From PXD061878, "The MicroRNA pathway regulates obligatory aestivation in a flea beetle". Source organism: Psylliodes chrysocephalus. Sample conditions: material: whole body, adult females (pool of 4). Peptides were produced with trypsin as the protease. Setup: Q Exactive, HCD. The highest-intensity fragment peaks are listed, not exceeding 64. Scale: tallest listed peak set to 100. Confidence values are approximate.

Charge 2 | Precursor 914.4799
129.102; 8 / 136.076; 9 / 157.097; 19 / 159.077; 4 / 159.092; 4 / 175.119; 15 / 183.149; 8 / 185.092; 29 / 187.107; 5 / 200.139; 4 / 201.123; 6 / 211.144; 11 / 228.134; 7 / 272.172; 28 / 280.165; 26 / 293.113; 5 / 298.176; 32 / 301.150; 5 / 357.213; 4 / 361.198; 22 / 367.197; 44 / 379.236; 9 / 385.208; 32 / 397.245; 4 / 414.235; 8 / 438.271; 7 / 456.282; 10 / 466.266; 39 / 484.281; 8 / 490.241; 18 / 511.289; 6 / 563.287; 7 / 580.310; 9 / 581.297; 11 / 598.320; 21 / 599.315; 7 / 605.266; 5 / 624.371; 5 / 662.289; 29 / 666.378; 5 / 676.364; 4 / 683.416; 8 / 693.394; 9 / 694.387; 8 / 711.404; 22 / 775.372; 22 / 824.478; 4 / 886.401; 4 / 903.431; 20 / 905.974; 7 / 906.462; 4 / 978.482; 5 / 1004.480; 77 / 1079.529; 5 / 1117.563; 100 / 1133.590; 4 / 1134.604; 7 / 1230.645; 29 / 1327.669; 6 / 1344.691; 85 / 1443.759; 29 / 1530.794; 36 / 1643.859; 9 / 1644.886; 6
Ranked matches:
#1 SPLSVNIITQLGDEWR 0.99
Elemental formula: C81H130N22O26
Error: -4.1 ppm
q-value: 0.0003
Protein: Cytochrome P450 (PSYICH_LOCUS15436, A0A9P0DF42)
Protein positions: 119-134
Ion assignments:
y1 +R	175.119
y2 +W	361.198
y3 +E	490.241
y4 +D	605.266
y5 +G	662.289
y6 +L	775.372
y7 +Q	903.431
y8 +T	1004.480
y9 +I	1117.563
y10 +I	1230.645
y11 +N	1344.691
y12 +V	1443.759
y13 +S	1530.794
b2 +SP	185.092
b3 +L	298.176
b4 +S	385.208
b5 +V	484.281
b6 +N	598.320
b7 +I	711.404
y7-NH3	886.401
y11-NH3	1327.669
b3-H2O	280.165
b4-H2O	367.197
b5-H2O	466.266
b6-H2O	580.310
b6-NH3	581.297
b7-H2O	693.394
a2	157.097
a4	357.213
a5	456.282
precursor-NH3++	905.974
PL-CO internal	183.149
SV internal	187.107
NI-CO internal	200.139
LS internal	201.123
PL internal	211.144
NI internal	228.134
SVN internal	301.150
PLSV internal	397.245
LSVN internal	414.235
PLSVN internal	511.289
PLSVNI internal	624.371
Imm-W	159.092